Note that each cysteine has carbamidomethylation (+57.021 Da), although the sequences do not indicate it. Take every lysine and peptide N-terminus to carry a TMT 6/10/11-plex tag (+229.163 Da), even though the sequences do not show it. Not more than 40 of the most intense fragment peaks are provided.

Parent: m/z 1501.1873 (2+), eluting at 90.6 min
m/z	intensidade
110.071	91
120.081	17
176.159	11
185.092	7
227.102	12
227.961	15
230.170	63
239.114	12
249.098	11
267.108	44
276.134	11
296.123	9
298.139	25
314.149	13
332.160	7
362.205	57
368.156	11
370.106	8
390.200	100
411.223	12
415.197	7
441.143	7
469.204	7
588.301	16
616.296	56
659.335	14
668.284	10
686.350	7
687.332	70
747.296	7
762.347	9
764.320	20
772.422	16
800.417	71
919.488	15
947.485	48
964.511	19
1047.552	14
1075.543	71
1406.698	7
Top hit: CPEALFQPSFLGMEACGIHETTYN - 90%
Elemental formula: C129[13C]4H198N31[15N]O41S3 | Monoisotopic mass: 3000.3659 Da | Share of listed intensity explained: 92% | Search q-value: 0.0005 | From protein: Actin-5C (Act5C, P10987) | Residues: 258-281 | Cleavage: one end was not made by the enzyme | Residues the ladder does not order: P2-E3, P8-F10, L11-I18, H19-T22, Y23-N24
Annotated peaks: Imm-H 110.071; Imm-F 120.081; PS internal 185.092; PE internal 227.102; cleaved tag 230.170; HE-CO internal 239.114; HE-H2O internal 249.098; HE internal 267.108; FQ internal 276.134; y2 296.123; PEA internal 298.139; PSF-H2O internal 314.149; PSF internal 332.160; a1 362.205; HET internal 368.156; b1 390.200; PEAL internal 411.223; HETT internal 469.204; a3 588.301; b3 616.296; a4 659.335; PEALFQ internal 686.350; b4 687.332; y6-NH3 747.296; y6 764.320; a5 772.422; b5 800.417; a6 919.488; b6 947.485; a7 1047.552; b7 1075.543; b10 1406.698

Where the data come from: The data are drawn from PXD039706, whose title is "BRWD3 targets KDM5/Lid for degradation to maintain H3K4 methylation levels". The sample is from Drosophila melanogaster. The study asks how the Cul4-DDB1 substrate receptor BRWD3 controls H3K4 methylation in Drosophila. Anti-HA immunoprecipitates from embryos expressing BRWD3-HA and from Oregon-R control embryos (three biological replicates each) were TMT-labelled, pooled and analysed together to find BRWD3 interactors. The sample: material: embryos; time: 18-24 h after egg laying; extract: anti-HA immunoprecipitation; mixed conditions: BRWD3-HA IP and Oregon-R control IP, 3 replicates each. Digestion of the proteins employed trypsin. Instrument used: Orbitrap Fusion. Fragmentation used: HCD.